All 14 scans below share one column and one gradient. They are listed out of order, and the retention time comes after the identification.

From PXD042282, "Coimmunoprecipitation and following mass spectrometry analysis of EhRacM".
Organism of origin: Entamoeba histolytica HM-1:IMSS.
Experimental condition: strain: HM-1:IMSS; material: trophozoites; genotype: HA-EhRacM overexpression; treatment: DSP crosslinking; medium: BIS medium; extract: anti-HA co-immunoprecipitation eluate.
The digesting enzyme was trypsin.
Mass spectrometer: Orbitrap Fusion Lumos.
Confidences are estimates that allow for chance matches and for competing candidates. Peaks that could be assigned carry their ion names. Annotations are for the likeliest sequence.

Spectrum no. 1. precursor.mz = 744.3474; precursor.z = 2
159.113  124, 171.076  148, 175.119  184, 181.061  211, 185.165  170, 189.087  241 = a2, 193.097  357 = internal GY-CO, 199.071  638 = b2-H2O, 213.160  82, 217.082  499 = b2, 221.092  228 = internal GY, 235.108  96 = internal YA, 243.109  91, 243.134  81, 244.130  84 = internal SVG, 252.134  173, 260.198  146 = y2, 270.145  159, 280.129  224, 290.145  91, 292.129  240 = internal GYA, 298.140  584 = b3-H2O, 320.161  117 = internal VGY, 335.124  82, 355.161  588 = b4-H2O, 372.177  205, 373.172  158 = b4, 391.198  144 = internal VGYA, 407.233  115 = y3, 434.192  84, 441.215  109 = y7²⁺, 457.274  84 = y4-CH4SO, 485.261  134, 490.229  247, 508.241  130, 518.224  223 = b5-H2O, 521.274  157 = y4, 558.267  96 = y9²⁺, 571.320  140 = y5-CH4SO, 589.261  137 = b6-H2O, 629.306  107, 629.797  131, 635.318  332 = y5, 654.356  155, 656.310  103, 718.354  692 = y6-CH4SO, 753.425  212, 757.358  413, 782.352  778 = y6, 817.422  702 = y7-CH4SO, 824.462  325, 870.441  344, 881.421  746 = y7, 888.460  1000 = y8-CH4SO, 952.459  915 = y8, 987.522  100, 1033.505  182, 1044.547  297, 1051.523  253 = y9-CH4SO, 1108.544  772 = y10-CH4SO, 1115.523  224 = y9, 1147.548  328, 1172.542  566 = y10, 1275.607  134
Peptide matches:
  ESVGYAVM[Oxidation]NNM[Oxidation]IK: 99%
RT (min): 42.8

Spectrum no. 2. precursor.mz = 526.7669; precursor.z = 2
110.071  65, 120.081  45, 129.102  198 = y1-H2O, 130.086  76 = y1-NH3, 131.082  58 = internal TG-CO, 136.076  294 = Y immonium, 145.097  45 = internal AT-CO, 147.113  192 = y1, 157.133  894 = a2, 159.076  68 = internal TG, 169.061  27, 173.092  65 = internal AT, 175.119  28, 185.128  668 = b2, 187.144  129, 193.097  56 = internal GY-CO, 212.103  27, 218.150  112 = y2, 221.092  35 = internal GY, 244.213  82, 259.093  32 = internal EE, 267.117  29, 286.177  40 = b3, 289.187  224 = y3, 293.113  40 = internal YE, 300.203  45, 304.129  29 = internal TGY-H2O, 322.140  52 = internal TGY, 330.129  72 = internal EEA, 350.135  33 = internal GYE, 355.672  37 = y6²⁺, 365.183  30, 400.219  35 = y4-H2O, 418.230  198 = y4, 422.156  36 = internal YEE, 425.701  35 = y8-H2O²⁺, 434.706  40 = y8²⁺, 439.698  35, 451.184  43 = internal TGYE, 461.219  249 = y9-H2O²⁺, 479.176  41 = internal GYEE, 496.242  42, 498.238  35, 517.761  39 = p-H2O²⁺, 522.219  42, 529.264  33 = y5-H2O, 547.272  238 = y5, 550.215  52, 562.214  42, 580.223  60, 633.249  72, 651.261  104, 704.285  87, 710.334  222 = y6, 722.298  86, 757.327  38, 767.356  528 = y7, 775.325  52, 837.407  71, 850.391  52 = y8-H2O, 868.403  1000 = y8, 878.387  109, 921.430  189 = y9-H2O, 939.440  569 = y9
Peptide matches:
  IATGYEEAAK: 99%
RT (min): 30.9

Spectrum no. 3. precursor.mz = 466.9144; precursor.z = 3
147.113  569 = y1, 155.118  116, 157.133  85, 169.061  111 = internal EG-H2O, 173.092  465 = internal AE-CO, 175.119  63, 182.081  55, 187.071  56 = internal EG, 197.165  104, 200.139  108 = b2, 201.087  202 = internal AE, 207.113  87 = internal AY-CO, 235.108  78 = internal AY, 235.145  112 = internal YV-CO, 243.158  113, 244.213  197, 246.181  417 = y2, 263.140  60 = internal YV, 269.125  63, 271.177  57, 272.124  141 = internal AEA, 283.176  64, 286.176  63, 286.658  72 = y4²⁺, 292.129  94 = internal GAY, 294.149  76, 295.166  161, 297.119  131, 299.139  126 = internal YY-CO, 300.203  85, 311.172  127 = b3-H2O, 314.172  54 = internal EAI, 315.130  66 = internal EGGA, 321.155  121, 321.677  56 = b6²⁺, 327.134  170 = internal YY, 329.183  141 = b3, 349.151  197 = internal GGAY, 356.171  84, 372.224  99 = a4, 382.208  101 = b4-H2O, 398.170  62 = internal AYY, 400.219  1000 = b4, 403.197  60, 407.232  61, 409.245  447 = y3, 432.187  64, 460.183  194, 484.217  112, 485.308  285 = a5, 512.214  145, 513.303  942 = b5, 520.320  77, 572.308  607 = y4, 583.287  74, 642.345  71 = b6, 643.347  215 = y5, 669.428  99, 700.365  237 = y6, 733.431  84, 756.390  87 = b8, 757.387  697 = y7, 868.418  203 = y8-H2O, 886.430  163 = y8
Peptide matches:
  KAEAIEGGAYYVK: 99%
RT (min): 40.0

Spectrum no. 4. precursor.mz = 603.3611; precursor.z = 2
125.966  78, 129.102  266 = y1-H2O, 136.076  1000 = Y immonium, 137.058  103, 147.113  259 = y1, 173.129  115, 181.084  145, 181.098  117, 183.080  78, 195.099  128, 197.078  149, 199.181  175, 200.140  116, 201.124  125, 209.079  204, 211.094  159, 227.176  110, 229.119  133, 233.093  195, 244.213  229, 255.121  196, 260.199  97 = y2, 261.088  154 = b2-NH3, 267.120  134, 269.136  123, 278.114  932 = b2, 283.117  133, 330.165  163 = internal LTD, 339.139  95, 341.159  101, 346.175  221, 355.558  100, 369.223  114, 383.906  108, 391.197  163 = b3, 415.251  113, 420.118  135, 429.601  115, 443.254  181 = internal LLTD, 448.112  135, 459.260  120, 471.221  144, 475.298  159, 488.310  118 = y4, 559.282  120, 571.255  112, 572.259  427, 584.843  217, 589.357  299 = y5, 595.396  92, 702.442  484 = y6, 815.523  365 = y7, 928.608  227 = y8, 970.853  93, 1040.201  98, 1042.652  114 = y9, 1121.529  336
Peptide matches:
  YNLLLTDLLK: 99%
RT (min): 84.9

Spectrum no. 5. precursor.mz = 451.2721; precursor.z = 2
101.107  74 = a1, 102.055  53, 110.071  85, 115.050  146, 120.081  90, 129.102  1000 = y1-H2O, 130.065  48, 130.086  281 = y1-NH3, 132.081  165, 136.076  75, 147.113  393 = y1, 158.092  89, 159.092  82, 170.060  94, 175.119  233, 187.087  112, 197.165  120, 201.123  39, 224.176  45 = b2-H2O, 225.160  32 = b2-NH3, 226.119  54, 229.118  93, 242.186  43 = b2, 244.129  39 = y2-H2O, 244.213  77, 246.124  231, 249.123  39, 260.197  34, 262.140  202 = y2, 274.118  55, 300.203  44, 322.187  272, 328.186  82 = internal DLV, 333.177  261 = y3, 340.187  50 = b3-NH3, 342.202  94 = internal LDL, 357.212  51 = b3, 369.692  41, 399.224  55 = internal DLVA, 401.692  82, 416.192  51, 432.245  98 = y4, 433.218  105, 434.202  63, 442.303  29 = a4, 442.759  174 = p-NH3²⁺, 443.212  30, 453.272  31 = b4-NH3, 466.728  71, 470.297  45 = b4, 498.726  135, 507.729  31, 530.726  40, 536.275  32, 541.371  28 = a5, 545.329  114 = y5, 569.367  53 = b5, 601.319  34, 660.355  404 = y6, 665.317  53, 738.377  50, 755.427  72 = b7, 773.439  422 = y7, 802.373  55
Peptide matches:
  KLDLVADK: 99%
RT (min): 34.8

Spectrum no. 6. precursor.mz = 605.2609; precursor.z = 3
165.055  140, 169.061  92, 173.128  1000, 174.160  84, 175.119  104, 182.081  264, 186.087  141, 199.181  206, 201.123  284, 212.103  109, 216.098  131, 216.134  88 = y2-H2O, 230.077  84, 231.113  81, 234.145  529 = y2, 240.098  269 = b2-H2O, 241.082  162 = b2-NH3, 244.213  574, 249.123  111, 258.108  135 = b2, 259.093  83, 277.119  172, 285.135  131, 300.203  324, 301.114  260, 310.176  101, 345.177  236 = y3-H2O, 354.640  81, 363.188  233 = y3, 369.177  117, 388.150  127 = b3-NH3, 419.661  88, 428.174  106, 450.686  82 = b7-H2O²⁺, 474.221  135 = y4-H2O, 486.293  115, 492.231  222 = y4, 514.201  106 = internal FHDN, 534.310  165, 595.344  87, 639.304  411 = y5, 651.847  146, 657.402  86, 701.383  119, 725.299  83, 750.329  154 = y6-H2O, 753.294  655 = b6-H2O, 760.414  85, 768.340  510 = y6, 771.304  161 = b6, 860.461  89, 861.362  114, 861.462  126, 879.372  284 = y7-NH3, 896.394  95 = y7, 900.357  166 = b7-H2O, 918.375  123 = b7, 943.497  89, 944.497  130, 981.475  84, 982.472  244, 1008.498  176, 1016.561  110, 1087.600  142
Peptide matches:
  EQFHDNFQEFEESK: 99%
Likely interfering peptide: ANDIVSQASSLDKPELK, charge 3, m/z 605.65; its peaks: b2 186.087, b3 301.114, y4 486.293, y9 1016.561, y10 1087.600
RT (min): 54.3

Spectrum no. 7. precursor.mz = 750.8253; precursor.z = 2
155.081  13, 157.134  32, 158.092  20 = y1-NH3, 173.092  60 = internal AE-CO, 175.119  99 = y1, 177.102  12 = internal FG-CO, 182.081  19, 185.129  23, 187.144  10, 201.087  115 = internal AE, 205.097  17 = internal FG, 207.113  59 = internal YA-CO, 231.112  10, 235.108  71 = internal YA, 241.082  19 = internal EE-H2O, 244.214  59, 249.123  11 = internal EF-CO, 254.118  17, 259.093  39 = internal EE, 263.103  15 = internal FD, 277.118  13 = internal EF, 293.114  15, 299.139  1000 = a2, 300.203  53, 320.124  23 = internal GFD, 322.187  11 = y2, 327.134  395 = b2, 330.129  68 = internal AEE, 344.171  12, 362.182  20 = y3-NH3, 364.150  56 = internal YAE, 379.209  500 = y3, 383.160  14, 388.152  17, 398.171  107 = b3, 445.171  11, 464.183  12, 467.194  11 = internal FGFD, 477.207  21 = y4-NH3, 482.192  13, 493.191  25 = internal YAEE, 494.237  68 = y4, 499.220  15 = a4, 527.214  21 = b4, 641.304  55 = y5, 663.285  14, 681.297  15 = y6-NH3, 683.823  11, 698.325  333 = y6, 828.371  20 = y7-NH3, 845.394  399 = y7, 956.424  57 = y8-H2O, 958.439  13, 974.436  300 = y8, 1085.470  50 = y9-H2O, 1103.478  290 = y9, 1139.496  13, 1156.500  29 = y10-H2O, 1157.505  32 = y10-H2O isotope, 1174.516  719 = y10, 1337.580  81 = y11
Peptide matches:
  YYAEEFGFDGFR: 99%
RT (min): 72.8

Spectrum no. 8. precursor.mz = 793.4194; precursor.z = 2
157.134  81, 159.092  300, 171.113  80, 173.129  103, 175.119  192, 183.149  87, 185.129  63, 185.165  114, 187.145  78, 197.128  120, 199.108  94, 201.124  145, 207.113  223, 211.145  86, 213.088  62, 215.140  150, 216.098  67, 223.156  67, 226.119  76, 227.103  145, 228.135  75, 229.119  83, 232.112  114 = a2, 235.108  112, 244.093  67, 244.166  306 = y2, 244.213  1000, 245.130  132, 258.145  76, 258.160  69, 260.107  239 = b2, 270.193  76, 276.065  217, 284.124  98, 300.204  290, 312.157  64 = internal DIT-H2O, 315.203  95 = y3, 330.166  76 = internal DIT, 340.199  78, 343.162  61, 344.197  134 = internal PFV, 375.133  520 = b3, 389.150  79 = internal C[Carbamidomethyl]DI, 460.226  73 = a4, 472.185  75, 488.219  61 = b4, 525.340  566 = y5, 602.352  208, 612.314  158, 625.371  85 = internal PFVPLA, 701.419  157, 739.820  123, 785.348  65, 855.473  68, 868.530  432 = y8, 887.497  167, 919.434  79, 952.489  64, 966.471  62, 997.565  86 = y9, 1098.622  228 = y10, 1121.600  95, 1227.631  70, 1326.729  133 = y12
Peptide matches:
  VC[Carbamidomethyl]DITEPFVPLAPK: 99%
RT (min): 70.9

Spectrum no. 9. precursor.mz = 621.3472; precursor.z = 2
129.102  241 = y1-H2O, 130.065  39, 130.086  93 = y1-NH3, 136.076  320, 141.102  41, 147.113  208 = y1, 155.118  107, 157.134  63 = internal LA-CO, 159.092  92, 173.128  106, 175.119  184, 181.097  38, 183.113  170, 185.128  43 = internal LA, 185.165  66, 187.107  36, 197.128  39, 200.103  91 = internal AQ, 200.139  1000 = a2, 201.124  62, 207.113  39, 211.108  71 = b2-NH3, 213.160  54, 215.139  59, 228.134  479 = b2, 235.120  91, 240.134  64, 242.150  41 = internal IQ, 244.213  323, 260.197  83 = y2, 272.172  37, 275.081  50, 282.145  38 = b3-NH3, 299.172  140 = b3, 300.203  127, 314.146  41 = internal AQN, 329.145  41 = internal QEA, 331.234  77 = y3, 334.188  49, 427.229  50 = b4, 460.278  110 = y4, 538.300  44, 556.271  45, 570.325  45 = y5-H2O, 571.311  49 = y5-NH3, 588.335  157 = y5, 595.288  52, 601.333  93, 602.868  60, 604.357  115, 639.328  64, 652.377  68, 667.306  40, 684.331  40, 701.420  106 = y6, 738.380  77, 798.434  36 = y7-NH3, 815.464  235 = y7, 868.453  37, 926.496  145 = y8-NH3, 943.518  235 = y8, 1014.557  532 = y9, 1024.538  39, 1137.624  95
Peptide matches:
  NLAQNIQEALK: 99%
RT (min): 67.5

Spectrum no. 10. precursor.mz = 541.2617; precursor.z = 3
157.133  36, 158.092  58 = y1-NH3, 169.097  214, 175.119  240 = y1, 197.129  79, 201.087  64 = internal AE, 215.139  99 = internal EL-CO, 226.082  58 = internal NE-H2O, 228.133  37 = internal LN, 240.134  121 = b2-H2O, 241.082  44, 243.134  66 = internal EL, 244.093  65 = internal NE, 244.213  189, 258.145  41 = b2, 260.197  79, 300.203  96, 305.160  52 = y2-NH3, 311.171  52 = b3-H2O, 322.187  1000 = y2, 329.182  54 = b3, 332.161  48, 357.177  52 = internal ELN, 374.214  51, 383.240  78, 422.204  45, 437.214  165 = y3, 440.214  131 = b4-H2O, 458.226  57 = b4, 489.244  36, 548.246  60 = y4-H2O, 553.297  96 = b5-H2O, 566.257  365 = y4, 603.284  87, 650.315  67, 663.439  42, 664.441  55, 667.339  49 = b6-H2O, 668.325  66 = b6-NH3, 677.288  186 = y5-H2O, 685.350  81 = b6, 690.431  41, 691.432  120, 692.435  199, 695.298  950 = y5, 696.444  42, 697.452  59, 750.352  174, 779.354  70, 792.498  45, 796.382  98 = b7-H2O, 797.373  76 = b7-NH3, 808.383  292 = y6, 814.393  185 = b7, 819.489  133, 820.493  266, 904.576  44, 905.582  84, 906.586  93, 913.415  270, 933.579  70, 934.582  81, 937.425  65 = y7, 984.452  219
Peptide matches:
  EKAELNELEEDFR: 99%
RT (min): 60.8

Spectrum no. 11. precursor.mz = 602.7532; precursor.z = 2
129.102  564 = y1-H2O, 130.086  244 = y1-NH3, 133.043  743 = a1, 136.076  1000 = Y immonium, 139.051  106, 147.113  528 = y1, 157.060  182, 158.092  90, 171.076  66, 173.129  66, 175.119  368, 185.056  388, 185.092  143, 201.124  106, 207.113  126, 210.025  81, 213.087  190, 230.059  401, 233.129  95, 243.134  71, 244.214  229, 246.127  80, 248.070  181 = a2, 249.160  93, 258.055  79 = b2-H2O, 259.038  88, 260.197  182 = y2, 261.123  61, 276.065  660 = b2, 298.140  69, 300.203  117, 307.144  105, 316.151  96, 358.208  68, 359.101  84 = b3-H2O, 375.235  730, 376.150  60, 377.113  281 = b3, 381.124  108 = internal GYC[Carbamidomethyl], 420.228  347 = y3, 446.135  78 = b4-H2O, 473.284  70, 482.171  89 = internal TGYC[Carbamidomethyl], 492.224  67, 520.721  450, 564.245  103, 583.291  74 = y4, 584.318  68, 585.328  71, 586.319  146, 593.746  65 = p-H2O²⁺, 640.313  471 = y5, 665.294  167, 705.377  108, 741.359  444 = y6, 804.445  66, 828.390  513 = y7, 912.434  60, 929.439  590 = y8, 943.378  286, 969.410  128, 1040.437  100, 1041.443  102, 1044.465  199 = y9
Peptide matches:
  C[Carbamidomethyl]DTSTGYC[Carbamidomethyl]IK: 99%
Likely interfering peptide: YPDYTEQC[Carbamidomethyl]K, charge 2, m/z 602.25; its peaks: b2 261.123, y2 307.144, b3 376.150, y4 564.245, y5 665.294, y7 943.378, y8 1040.437
RT (min): 34.4

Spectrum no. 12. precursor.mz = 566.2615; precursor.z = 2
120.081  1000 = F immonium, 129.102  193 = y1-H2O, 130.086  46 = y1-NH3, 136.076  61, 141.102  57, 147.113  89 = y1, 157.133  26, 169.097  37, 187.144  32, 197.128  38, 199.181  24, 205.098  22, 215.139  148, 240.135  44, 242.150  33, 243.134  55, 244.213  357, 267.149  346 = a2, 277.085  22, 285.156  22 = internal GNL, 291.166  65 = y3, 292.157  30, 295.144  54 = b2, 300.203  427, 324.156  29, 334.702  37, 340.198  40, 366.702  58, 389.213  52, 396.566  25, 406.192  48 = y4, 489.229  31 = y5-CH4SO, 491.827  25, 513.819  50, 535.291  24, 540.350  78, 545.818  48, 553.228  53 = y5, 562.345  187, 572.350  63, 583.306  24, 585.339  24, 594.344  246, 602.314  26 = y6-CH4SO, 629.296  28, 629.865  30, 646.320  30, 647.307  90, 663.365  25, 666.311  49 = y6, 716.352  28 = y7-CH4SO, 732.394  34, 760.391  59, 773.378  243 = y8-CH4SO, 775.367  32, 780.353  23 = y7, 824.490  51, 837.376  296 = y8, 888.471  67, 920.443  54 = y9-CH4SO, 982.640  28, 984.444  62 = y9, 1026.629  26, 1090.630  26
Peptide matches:
  FFGNLM[Oxidation]DSGK: 99%
RT (min): 51.0

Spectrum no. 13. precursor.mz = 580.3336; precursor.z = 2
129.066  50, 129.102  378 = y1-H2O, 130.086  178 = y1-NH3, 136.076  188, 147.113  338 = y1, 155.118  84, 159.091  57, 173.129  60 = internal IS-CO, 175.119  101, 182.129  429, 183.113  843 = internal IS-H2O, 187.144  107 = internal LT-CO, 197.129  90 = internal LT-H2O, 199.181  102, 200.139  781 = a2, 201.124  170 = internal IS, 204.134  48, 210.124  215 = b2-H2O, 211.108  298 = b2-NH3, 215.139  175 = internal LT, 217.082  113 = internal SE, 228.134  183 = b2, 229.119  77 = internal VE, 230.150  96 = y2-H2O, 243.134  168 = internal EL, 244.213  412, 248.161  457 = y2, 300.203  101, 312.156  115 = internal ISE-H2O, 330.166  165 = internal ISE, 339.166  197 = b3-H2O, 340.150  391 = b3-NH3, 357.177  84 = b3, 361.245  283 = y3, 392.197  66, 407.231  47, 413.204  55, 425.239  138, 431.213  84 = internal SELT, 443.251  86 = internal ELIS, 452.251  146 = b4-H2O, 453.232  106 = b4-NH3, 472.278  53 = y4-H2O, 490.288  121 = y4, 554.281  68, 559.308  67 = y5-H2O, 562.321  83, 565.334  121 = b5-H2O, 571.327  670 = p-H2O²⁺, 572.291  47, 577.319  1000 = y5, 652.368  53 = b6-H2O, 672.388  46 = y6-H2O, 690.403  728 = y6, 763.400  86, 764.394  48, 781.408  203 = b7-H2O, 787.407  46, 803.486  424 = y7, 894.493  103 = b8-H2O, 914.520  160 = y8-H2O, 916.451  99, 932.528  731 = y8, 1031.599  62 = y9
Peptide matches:
  QVELISELTK: 99%
RT (min): 65.1

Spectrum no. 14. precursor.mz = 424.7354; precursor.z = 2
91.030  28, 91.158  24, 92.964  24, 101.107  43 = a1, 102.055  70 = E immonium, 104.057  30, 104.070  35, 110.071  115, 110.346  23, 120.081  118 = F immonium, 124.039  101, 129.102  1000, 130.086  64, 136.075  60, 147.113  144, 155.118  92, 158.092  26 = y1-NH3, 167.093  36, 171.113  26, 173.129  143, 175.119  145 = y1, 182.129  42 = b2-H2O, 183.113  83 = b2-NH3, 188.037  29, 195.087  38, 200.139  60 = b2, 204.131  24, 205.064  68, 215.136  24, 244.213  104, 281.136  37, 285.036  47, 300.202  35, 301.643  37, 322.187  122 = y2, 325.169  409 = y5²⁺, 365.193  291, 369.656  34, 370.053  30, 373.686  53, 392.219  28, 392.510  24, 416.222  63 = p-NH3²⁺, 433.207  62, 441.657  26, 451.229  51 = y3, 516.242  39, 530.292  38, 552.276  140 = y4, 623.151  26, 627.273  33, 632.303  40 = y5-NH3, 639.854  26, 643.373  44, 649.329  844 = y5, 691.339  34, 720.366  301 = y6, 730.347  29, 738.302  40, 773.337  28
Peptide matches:
  KAPTEFR: 99%
RT (min): 22.5